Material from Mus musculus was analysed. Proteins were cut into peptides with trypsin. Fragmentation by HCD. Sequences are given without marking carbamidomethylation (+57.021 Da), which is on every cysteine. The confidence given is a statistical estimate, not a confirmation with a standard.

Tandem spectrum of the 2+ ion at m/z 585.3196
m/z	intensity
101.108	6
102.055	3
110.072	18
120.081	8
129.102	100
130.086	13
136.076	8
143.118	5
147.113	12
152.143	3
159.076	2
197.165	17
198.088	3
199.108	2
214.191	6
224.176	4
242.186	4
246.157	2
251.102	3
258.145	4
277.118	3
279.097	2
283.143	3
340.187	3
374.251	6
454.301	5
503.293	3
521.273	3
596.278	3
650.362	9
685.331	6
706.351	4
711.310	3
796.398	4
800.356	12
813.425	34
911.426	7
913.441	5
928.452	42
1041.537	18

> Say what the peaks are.
101.108 a1, 102.055 Imm-E, 120.081 Imm-F, 129.102 y1-H2O, 130.086 y1-NH3, 136.076 Imm-Y, 147.113 y1, 214.191 a2, 224.176 b2-H2O, 242.186 b2, 251.102 internal DY-CO, 277.118 internal FE, 279.097 internal DY, 340.187 b3-NH3, 374.251 y3, 503.293 y4, 521.273 y8^2, 650.362 y5, 813.425 y6, 911.426 y7-NH3, 928.452 y7, 1041.537 y8

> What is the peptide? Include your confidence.
KIDYFERAK
Assignment confidence: 0.99